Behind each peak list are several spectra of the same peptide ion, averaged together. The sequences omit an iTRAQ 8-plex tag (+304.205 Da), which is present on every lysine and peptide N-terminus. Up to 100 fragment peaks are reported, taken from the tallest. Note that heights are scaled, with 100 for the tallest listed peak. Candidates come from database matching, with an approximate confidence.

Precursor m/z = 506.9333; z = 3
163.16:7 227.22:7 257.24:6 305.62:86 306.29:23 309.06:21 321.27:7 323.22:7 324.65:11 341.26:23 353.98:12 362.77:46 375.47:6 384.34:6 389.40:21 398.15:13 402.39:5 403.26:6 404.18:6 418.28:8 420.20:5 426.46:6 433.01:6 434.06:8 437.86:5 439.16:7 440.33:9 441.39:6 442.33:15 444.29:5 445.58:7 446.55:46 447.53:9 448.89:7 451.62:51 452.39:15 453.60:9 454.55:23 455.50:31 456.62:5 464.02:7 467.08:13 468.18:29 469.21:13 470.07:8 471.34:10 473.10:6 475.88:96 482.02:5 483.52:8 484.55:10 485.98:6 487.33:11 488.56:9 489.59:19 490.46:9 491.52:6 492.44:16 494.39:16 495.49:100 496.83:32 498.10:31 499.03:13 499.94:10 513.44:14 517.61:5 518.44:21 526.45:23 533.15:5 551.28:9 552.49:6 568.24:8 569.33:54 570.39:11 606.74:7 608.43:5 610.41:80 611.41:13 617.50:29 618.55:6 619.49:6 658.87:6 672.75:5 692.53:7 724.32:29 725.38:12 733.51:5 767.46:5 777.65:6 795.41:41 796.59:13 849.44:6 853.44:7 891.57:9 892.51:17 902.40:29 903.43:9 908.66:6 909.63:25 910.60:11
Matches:
#1 YTPENPPSGPR	99%
Mods: only the fixed ones | Chemical formula: C60[13C]7H103N18[15N]O21 | Organism: Arabidopsis thaliana | Order not shown by the fragments: P7-R11
Annotated peaks: y(5) (513.44), y(5)^2+ (257.24), y(6) (610.41), y(6)^2+ (305.62), y(7) (724.32), y(7)^2+ (362.77), y(8) (853.44), y(9)^2+ (475.88), y(10)^2+ (526.45), b(1) (468.18), b(2) (569.33), b(4) (795.41), b(5) (909.63), b(5)^2+ (455.50), b(2)-18 (551.28), b(5)-18^2+ (446.55), a(1) (440.33), b(2) 13C (570.39), y(6) 13C (611.41), y(7) 13C (725.38), b(4) 13C (796.59), b(5) 13C (910.60)

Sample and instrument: The analysed material came from Arabidopsis thaliana. Fragmentation was done with CID. Low-resolution MS/MS; allow 0.5 m/z on fragment masses.